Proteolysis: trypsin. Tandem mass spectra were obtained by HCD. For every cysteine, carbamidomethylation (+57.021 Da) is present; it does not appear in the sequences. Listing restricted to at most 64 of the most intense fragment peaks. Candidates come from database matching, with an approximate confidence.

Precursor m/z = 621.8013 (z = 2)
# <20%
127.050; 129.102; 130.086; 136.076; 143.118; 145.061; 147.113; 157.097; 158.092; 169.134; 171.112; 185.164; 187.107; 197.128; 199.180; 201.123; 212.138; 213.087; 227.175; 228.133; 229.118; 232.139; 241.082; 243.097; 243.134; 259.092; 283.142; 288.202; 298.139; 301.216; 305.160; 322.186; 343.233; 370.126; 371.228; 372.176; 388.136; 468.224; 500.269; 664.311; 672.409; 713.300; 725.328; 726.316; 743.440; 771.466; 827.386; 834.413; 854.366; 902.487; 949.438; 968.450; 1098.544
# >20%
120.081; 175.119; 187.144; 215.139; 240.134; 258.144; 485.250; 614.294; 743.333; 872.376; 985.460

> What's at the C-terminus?
That is arginine (R).

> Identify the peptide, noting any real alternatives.
[Carbamyl]-TLLEEEYFR
Match confidence: 99%

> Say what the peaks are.
Imm-F (120.08); Imm-Y (136.08); b1 (145.06); y1-NH3 (158.09); y1 (175.12); internal-LL-CO (199.18); internal-LE-CO (215.14); internal-LL (227.18); b2-H2O (240.13); internal-EE-H2O (241.08); internal-LE (243.13); b2 (258.14); internal-EE (259.09); y2-NH3 (305.16); y2 (322.19); a3 (343.23); internal-EEE-H2O (370.13); b3 (371.23); internal-LEE (372.18); internal-EEE (388.14); y3-NH3 (468.22); y3 (485.25); b4 (500.27); y4 (614.29); y5-H2O (725.33); y5 (743.33); y6-H2O (854.37); y6 (872.38); y7 (985.46); y8 (1098.54)

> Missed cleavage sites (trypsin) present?
Missed sites: 0.